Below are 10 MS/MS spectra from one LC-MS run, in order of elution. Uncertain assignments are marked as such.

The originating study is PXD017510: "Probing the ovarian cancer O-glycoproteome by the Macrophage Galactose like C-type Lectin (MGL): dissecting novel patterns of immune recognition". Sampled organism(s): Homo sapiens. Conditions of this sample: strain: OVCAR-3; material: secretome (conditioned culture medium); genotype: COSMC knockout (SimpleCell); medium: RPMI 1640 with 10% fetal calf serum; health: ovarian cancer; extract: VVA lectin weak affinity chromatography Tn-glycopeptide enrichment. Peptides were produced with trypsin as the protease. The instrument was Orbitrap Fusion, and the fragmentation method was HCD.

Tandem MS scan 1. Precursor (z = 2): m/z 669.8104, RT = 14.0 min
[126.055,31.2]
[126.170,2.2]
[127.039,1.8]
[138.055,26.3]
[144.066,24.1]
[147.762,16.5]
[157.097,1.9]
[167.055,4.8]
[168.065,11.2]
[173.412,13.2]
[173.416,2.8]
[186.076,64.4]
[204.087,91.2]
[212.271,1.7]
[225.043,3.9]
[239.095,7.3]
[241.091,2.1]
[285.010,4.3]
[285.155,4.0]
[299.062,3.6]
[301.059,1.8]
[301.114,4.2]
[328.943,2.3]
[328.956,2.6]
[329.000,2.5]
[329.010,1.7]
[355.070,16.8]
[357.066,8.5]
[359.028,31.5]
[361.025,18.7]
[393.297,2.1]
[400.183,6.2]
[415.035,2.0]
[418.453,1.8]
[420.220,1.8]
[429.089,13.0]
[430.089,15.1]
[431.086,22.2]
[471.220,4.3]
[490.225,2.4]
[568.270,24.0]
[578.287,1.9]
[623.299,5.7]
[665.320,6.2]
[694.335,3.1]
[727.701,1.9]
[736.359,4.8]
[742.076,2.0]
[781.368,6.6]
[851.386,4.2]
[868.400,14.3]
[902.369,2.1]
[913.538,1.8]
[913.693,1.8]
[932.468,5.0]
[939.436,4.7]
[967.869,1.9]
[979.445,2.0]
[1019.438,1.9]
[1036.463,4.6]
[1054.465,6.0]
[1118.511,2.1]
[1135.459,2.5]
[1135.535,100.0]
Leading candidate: VGQDASSAGSTR and O-linked sugar of composition HexNAc1 (+203.079 Da), position not fixed by the fragments (90%)
Marked peaks:
138.055 → ox HexNAc fragment
144.066 → ox HexNAc fragment
157.097 → b2
168.065 → ox HexNAc-2H2O
186.076 → ox HexNAc-H2O
204.087 → ox HexNAc
285.155 → b3
301.114 → int(GQD)
400.183 → b4
420.220 → y4
471.220 → b5
490.225 → y10²⁺
568.270 → Y0²⁺
578.287 → y6
665.320 → y7
736.359 → y8
851.386 → y9
979.445 → y10
1019.438 → y11-NH3
1036.463 → y11
1135.535 → Y0

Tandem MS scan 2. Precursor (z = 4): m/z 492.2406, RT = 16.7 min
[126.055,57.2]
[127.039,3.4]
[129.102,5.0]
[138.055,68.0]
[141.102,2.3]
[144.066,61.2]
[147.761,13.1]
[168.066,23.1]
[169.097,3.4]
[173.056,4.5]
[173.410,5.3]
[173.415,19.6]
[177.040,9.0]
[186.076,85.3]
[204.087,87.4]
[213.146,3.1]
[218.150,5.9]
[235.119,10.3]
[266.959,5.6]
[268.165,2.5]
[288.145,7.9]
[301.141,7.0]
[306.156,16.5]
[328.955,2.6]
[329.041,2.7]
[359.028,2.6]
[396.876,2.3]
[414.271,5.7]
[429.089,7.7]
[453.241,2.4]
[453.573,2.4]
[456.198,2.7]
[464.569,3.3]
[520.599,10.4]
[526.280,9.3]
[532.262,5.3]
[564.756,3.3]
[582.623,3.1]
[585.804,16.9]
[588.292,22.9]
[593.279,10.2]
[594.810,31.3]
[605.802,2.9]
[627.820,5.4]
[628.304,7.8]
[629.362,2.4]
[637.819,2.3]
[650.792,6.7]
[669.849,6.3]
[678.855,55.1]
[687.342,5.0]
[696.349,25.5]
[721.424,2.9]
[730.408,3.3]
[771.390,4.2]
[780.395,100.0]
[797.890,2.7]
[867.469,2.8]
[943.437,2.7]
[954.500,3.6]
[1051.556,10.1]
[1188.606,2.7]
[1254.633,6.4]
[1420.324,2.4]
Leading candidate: APHPSHTSQPVAK with O-linked sugar of composition HexNAc3 (+609.238 Da) (unlocalised) (90%)
Marked peaks:
129.102 → y1-H2O
138.055 → ox HexNAc fragment
141.102 → a2
144.066 → ox HexNAc fragment
168.066 → ox HexNAc-2H2O
169.097 → b2
186.076 → ox HexNAc-H2O
204.087 → ox HexNAc
218.150 → y2
235.119 → int(PH)
268.165 → int(PVA)
288.145 → b3-H2O
306.156 → b3
396.876 → y11³⁺
414.271 → y4
520.599 → Y1³⁺
526.280 → y10²⁺
585.804 → y11-H2O²⁺
594.810 → y11²⁺
605.802 → b12²⁺
629.362 → y6
678.855 → Y0²⁺
730.408 → y7
780.395 → Y1²⁺
867.469 → y8
943.437 → b9
954.500 → y9
1051.556 → y10
1188.606 → y11

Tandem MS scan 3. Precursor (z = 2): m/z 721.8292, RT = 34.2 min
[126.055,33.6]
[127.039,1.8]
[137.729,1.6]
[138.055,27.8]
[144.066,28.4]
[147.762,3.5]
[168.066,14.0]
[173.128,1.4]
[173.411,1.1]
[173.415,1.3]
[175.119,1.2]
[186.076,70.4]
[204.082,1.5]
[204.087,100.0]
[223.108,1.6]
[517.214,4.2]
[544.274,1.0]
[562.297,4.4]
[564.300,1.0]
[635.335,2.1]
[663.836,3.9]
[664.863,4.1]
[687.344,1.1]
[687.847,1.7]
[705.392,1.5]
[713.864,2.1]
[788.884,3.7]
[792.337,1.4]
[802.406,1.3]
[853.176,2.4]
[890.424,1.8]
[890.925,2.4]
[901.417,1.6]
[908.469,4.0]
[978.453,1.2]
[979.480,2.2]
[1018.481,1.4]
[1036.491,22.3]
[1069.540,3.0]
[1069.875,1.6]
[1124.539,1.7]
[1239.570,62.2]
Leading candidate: unassigned

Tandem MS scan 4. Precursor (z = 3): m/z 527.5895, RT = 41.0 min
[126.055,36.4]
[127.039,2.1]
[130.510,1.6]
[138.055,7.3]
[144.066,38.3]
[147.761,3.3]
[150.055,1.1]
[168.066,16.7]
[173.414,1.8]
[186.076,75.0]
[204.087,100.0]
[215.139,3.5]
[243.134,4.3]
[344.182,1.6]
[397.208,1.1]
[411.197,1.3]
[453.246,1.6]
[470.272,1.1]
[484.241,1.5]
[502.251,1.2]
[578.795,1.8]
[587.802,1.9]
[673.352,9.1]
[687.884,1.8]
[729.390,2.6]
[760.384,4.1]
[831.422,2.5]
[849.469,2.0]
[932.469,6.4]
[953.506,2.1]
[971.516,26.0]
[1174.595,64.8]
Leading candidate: not identified

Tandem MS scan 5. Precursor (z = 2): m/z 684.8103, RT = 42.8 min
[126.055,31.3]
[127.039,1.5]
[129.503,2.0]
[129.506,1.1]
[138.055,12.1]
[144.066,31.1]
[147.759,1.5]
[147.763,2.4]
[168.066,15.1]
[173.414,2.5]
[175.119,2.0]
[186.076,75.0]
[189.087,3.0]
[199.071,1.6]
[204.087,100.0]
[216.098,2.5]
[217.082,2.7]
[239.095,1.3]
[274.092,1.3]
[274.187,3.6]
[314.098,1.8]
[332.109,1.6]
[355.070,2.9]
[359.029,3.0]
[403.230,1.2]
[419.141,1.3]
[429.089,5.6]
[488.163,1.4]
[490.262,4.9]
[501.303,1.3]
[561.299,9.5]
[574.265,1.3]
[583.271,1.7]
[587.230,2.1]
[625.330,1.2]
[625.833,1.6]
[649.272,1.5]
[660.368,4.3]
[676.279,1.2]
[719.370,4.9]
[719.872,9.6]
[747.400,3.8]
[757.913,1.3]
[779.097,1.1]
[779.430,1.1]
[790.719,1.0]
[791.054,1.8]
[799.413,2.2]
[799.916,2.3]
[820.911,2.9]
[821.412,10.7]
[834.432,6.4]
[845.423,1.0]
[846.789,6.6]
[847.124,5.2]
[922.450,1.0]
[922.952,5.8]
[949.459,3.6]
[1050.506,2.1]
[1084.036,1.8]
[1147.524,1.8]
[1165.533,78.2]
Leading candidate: DTDSSVASEVR plus O-linked sugar of composition HexNAc1 (+203.079 Da), site not determined (90%)
Marked peaks:
138.055 → ox HexNAc fragment
144.066 → ox HexNAc fragment
168.066 → ox HexNAc-2H2O
175.119 → y1
186.076 → ox HexNAc-H2O
189.087 → a2
199.071 → b2-H2O
204.087 → ox HexNAc
217.082 → b2
274.187 → y2
314.098 → b3-H2O
332.109 → b3
403.230 → y3
419.141 → b4
488.163 → b5-H2O
490.262 → y4
561.299 → y5
583.271 → Y0²⁺
587.230 → b6-H2O
660.368 → y6
676.279 → b7
747.400 → y7
834.432 → y8
949.459 → y9
1050.506 → y10
1165.533 → Y0

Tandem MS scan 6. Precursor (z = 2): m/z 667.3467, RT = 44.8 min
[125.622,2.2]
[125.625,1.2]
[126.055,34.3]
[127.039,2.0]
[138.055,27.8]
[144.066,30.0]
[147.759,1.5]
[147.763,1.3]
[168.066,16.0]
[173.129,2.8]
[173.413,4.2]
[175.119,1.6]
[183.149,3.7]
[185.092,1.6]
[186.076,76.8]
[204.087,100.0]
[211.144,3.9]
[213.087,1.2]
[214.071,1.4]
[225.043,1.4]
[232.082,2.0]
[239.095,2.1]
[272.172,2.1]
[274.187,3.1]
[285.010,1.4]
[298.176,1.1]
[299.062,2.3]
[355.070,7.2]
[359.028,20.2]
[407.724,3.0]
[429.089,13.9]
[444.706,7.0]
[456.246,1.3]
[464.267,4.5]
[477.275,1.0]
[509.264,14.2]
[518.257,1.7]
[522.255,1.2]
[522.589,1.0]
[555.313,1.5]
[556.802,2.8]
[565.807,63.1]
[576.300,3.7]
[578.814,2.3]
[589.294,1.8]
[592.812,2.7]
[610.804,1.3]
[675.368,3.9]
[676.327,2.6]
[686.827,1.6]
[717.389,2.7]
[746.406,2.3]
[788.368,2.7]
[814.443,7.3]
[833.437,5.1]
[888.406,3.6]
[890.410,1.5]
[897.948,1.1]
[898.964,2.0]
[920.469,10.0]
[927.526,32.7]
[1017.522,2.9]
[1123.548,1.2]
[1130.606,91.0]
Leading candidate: LPSSAVTPR plus O-linked sugar of composition HexNAc2 (+406.159 Da), site not determined (90%)
Marked peaks:
138.055 → ox HexNAc fragment
144.066 → ox HexNAc fragment
168.066 → ox HexNAc-2H2O
175.119 → y1
183.149 → a2
185.092 → int(PS)
186.076 → ox HexNAc-H2O
204.087 → ox HexNAc
211.144 → b2
272.172 → y2
298.176 → b3
407.724 → y8²⁺
456.246 → b5
464.267 → Y0²⁺
555.313 → b6
565.807 → Y1²⁺
717.389 → y7
814.443 → y8
927.526 → Y0
1130.606 → Y1

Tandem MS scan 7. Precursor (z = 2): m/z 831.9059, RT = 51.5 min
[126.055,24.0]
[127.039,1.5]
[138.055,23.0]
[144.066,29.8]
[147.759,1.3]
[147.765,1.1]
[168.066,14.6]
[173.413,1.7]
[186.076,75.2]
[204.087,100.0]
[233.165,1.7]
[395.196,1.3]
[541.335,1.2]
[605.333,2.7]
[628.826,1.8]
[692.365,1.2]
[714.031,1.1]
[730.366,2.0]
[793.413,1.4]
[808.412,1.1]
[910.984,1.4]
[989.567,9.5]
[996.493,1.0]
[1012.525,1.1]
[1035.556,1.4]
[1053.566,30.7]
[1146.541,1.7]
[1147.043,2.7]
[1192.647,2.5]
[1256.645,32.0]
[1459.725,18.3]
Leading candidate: LFTSPIM(+15.99)TK and O-linked sugar of composition HexNAc3 (+609.238 Da), position not fixed by the fragments (90%)
Marked peaks:
138.055 → ox HexNAc fragment
144.066 → ox HexNAc fragment
168.066 → ox HexNAc-2H2O
186.076 → ox HexNAc-H2O
204.087 → ox HexNAc
233.165 → a2
395.196 → y3
541.335 → y5-CH4SO
605.333 → y5
628.826 → Y1²⁺
692.365 → y6
793.413 → y7
1053.566 → Y0
1256.645 → Y1

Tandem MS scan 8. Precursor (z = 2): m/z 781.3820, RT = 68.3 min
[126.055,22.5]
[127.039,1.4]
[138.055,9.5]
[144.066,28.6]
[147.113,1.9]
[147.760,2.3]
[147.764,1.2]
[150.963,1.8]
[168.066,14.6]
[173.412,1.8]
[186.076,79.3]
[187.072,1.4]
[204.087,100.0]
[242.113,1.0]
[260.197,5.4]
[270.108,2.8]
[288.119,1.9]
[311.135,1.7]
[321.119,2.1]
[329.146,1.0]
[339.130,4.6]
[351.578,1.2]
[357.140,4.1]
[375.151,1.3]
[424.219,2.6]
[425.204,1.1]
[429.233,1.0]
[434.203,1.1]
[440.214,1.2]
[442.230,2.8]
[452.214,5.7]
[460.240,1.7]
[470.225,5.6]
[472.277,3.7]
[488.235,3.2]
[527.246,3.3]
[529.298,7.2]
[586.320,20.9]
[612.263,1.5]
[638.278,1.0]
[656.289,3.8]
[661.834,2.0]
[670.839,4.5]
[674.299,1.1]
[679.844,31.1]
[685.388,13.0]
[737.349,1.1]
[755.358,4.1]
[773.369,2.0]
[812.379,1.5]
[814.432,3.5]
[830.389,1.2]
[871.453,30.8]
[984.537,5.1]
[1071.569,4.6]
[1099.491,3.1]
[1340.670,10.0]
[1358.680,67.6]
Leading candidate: EGTSLGEVGGPDLK + O-linked sugar of composition HexNAc1 (+203.079 Da) (site open) (90%)
Marked peaks:
138.055 → ox HexNAc fragment
144.066 → ox HexNAc fragment
147.113 → y1
168.066 → ox HexNAc-2H2O
186.076 → ox HexNAc-H2O
187.072 → b2
204.087 → ox HexNAc
260.197 → y2
270.108 → b3-H2O
288.119 → b3
357.140 → b4-H2O
375.151 → b4
460.240 → a5
470.225 → b5-H2O
472.277 → y4
488.235 → b5
527.246 → b6-H2O
529.298 → y5
586.320 → y6
656.289 → b7-H2O
674.299 → b7
679.844 → Y0²⁺
685.388 → y7
755.358 → b8-H2O
773.369 → b8
812.379 → b9-H2O
814.432 → y8
830.389 → b9
871.453 → y9
984.537 → y10
1071.569 → y11
1099.491 → b12
1358.680 → Y0

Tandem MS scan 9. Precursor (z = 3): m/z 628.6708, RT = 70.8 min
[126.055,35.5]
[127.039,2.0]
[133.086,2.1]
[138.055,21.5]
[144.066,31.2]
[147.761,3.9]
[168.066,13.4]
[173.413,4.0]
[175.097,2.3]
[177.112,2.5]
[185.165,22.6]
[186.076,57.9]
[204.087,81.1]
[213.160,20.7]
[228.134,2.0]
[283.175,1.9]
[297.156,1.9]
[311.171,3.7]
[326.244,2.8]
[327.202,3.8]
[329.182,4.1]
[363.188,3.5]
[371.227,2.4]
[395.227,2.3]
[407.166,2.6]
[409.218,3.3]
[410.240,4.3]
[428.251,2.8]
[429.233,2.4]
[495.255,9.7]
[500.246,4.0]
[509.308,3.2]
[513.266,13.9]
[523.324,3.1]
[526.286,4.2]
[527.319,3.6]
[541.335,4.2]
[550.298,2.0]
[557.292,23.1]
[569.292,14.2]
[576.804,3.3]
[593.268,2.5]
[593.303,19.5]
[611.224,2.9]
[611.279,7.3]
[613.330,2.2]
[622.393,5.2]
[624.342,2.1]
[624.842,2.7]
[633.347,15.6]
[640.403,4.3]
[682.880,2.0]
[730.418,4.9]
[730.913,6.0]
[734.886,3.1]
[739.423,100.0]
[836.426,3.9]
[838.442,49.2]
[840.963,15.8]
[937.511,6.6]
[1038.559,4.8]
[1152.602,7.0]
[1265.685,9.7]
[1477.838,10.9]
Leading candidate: IVINTVPQLHSEK, carrying O-linked sugar of composition HexNAc2 (+406.159 Da) at an undetermined site (90%)
Marked peaks:
138.055 → ox HexNAc fragment
144.066 → ox HexNAc fragment
168.066 → ox HexNAc-2H2O
185.165 → a2
186.076 → ox HexNAc-H2O
204.087 → ox HexNAc
213.160 → b2
228.134 → int(IN)
311.171 → int(INT-H2O)
326.244 → b3
327.202 → int(VIN)
329.182 → int(INT)
363.188 → y3
428.251 → int(VINT)
500.246 → y4
523.324 → b5-H2O
541.335 → b5
576.804 → y10²⁺
613.330 → y5
622.393 → b6-H2O
624.342 → y11-H2O²⁺
624.842 → y11-H2O²⁺ 13C
633.347 → y11²⁺
640.403 → b6
682.880 → y12²⁺
739.423 → Y0²⁺
838.442 → y7
840.963 → Y1²⁺
937.511 → y8
1038.559 → y9
1152.602 → y10
1265.685 → y11
1477.838 → Y0

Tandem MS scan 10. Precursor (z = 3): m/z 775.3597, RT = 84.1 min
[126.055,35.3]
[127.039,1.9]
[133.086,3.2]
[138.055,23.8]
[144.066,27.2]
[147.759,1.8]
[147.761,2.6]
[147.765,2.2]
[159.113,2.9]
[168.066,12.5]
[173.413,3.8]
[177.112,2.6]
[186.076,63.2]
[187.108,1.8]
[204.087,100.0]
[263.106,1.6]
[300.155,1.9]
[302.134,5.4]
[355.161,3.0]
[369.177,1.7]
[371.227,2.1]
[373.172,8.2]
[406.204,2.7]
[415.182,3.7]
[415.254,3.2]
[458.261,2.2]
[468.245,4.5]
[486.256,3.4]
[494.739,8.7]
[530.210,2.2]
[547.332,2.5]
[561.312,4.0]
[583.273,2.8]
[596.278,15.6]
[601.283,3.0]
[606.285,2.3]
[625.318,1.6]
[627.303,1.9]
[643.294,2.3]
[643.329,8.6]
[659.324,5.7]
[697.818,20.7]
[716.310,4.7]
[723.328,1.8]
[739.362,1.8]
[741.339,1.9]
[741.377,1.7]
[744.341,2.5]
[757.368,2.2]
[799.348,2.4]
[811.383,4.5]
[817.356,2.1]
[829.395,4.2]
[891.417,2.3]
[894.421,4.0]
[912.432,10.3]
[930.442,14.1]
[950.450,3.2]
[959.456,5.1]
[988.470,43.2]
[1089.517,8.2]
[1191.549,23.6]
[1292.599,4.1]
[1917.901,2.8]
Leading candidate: SVDALDDLTPPSTAESGSR with O-linked sugar of composition HexNAc2 (+406.159 Da) (unlocalised) (90%)
Marked peaks:
138.055 → ox HexNAc fragment
144.066 → ox HexNAc fragment
159.113 → a2
168.066 → ox HexNAc-2H2O
186.076 → ox HexNAc-H2O
187.108 → b2
204.087 → ox HexNAc
300.155 → int(DAL)
302.134 → b3
355.161 → b4-H2O
373.172 → b4
406.204 → y4
415.182 → int(DALD)
458.261 → a5
468.245 → b5-H2O
486.256 → b5
494.739 → y10²⁺
583.273 → b6-H2O
601.283 → b6
606.285 → y6
659.324 → y13²⁺
716.310 → b7
811.383 → b8-H2O
829.395 → b8
891.417 → y9
912.432 → b9-H2O
930.442 → b9
959.456 → Y0²⁺
988.470 → y10
1089.517 → y11
1917.901 → Y0